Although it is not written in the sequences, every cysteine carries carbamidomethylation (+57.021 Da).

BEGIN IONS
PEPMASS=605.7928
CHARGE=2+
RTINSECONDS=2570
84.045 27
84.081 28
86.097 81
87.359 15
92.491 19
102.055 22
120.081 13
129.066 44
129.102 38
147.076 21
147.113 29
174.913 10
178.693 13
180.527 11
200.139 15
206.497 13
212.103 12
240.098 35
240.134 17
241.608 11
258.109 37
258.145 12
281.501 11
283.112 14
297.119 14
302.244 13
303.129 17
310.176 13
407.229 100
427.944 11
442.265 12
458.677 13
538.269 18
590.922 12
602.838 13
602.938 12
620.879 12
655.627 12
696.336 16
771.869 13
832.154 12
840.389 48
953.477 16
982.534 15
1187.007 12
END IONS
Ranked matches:
- EQIGSSAMPYK: very strong, 99%
Mods: none
Molecular formula: C52H83N13O18S
Matched intensity: 58%
Cleavages seen: 7 of 10
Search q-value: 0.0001
Protein: Adenylosuccinate lyase (ADSL, A0A671WJR6)
Organism: Sparus aurata
Neutral mass: 1209.571 Da
Stretches of unproven order: E1-Q2, G4-S5, S6-A7
Annotation:
mz,ion
147.113,y1
310.176,y2
407.229,y3
538.269,y4
696.336,y6
840.389,y8
953.477,y9
258.109,b2
129.102,y1-H2O
240.098,b2-H2O
102.055,a1
240.134,int. IGS-H2O
258.145,int. IGS
303.129,int. GSSA
84.045,imm. E-H2O
84.081,imm. K-NH3
86.097,imm. L/I

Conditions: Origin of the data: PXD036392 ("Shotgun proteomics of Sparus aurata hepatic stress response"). The specimen is from Sparus aurata. Recorded for this sample: material: liver; trial: overcrowding; time: 54 days. Digestion: trypsin. Instrument = Q Exactive.